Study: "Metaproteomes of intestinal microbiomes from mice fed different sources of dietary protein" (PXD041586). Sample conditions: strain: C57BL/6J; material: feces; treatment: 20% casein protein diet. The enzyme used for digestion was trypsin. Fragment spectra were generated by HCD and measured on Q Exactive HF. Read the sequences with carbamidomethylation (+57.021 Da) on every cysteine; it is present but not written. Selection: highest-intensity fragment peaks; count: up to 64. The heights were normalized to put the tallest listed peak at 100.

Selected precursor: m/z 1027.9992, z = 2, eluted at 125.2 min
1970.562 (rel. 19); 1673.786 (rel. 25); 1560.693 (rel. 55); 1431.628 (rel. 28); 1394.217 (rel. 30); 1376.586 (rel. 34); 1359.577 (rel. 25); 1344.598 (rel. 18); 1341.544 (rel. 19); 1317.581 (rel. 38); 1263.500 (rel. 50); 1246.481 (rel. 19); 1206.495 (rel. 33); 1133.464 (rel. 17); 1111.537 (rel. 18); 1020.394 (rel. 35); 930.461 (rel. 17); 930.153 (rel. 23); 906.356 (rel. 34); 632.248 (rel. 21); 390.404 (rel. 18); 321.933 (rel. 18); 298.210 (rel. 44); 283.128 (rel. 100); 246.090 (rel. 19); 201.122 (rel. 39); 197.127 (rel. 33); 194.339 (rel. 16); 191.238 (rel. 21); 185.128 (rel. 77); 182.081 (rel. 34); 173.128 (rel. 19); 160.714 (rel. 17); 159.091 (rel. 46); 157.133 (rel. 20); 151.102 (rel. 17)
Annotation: 157.133 a2; 159.091 immonium W; 182.081 y1; 185.128 b2; 283.128 y2; 298.210 b3; 1317.581 b13; 1560.693 b15; 1673.786 b16
Top hit: IAIPDFGTGAMENWGLVTY - 0.90
PTMs: none
Explained intensity: 40%
Bonds covered: 7 of 18
Source protein: Glutamyl aminopeptidase (Enpep, P16406)
Residues: 341-359
Precursor neutral mass: 2053.984 Da
Termini: one end was not made by the enzyme